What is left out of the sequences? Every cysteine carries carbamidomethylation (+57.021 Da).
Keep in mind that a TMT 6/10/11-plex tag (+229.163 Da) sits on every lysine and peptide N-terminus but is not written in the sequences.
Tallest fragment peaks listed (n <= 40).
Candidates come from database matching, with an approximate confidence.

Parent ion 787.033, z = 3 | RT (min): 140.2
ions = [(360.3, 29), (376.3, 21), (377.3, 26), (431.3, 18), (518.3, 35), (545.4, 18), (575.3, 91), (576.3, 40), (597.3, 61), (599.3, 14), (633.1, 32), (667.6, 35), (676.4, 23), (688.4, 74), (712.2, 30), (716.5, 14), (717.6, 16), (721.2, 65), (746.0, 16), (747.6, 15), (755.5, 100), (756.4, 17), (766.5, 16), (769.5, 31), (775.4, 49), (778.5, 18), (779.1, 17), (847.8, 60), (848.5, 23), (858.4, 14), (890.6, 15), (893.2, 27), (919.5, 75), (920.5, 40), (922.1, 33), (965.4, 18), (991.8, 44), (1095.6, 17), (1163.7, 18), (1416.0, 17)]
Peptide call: FPAMNEPFTSCCIGSAGQR
Estimated probability: 99%
Matched intensity: 56%
Bonds covered: 11 of 18
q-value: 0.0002
From protein: Neurobeachin-like protein 1 (NBEAL1, Q6ZS30)
Position in protein: 700-718
Residues the ladder does not order: P2-A3, M4-E6, P7-F8, S10-C11, G17-R19
Fragment matches: 360.3 y3; 377.3 b1; 431.3 y4; 518.3 y5; 545.4 b3; 575.3 y6; 576.3 y6 isotope; 633.1 b9^2; 667.6 b10-H2O^2; 676.4 b4 or b10^2; 688.4 y7; 721.2 y13^2; 747.6 b11-H2O^2; 848.5 y8; 893.2 b13^2; 919.5 b6; 920.5 b6 isotope; 991.8 y18^2; 1095.6 y10; 1163.7 b8

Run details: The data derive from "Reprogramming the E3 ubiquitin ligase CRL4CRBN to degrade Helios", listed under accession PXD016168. The biological material was derived from Homo sapiens. Recorded for this sample: run type: fraction series; strain: Jurkat; material: cells; health: T-cell acute lymphoblastic leukemia cell line; time: 4 hours; tmt channels: vehicle (DMSO) x3, ALV1 1 µM, ALV2 1 µM; fraction: 16. The protease here was trypsin. Mass spectrometer Orbitrap Fusion Lumos, fragmentation CID. MS2 resolution: low (0.5 m/z tolerance).